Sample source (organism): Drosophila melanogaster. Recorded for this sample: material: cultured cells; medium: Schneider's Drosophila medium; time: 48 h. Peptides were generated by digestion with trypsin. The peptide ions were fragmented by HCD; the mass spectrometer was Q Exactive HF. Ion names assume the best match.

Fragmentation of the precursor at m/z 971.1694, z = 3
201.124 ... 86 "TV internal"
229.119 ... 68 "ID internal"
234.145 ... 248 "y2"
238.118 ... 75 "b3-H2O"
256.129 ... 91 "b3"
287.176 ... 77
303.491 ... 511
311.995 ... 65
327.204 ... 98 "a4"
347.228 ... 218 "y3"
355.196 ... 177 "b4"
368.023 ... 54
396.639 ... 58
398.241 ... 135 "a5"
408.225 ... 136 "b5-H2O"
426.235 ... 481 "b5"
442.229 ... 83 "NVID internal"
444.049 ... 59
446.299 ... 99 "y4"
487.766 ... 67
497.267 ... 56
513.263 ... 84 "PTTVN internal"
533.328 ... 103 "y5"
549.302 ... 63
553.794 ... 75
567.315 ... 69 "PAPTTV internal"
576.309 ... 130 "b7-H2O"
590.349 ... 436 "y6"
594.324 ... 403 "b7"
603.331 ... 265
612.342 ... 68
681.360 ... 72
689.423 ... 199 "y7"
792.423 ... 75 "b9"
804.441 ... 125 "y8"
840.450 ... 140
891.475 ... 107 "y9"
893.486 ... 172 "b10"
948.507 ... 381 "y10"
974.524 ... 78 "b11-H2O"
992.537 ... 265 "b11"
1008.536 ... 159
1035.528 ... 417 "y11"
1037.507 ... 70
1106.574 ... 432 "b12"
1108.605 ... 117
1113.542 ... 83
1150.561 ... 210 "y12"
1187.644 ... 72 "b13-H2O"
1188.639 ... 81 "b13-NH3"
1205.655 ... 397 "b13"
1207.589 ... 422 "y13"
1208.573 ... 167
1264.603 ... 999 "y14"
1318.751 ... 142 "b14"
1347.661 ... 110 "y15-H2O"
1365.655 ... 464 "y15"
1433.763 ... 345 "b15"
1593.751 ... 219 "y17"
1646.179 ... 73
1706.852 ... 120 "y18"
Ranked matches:
1) PGTVAPAPTTVNVIDLTGGDSGSDVGSVLSK, confident
Formula: C124H207N33O47; Mass error: +1.4 ppm; Bond coverage: 25 of 30; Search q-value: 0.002; Residues the ladder does not order: P1-T3, P6-A7, P8-T9, S30-K31